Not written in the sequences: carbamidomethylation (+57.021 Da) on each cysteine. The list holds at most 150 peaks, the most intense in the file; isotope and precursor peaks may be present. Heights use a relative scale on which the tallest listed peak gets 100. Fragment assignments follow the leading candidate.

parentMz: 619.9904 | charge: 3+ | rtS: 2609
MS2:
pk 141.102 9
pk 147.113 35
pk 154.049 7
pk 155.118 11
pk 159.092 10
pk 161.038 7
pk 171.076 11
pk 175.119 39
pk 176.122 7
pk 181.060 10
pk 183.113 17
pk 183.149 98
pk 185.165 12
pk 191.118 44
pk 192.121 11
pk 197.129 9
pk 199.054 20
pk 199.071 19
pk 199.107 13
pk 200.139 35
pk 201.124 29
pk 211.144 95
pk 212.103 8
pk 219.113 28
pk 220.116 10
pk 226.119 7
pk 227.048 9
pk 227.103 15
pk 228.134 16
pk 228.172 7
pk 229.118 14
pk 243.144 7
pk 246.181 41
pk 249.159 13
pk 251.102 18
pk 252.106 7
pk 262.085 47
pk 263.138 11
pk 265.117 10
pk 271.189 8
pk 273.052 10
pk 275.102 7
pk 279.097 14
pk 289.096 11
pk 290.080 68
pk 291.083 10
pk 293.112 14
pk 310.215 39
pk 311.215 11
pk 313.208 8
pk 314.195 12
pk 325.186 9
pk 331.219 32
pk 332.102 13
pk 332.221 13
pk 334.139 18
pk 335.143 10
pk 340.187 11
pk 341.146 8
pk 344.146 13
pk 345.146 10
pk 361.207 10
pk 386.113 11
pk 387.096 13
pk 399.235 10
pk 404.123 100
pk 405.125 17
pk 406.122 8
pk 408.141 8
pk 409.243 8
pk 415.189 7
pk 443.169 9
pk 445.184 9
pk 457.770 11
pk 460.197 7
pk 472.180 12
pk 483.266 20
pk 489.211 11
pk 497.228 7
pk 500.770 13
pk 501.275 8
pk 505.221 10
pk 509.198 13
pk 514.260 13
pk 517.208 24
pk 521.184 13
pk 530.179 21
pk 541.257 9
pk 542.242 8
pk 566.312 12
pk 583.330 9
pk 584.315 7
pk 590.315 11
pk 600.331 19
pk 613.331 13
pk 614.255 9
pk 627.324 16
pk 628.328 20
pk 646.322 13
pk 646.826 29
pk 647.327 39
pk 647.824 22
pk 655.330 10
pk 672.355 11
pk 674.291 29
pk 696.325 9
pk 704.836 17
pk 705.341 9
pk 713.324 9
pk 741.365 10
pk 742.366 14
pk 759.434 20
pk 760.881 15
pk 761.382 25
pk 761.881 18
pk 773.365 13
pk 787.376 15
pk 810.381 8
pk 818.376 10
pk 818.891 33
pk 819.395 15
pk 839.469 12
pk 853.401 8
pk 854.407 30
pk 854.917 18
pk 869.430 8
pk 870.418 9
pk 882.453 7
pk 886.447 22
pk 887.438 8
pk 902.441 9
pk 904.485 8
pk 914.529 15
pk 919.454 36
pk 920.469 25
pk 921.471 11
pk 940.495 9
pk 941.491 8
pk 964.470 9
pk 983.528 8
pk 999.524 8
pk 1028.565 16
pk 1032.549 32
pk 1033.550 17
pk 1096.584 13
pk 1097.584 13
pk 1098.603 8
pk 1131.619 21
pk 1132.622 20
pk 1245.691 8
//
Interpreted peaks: 147.11 y_1 +K, 246.18 y_2 +V, 361.21 y_3 +D, 759.43 y_7, 1032.55 y_9 +LC, 1131.62 y_10 +V, 566.31 y_10^2, 290.08 b_2 +CE, 404.12 b_3 +N, 517.21 b_4 +I, 614.26 b_5 +P, 228.17 y_2-18, 902.44 y_8-17, 386.11 b_3-18, 387.10 b_3-17, 262.09 a_2, 489.21 a_4, 310.22 internal PIV, 325.19 internal NIP, 332.10 internal CGN, 399.24 internal GNKV, 445.18 internal LCGN, 460.20 internal CGNK, 583.33 internal PIVLC, 291.08 b_2 isotope, 311.22 internal PIV isotope, 405.13 b_3 isotope, 1033.55 y_9 isotope, 1132.62 y_10 isotope
Match: CENIPIVLCGNKVDVK
Reliability: almost certain, 99%
Elemental formula: C79H136N22O25S2
Calculated mass: 1856.9488 Da
Error: +0.3 ppm
Matched intensity: 26%
Cleavages seen: 10 of 15
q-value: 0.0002
Taxon: Madurella mycetomatis
Observed mass: 1856.949 Da
Cleavage: one end was not made by the enzyme
Order not fixed by the main ion series: C1-E2, L8-C9, G10-V13

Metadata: Taxonomy: Madurella mycetomatis. Sample conditions: strain: MM55; material: mycelia; treatment: iron limitation; time: 7 days; medium: iron-deplete yeast nitrogen base with glucose and glutamine, pH 6.5; extract: SDS lysate, FASP tryptic digest. The proteins were cleaved with trypsin. The spectra come from Q Exactive, and fragmentation was by HCD.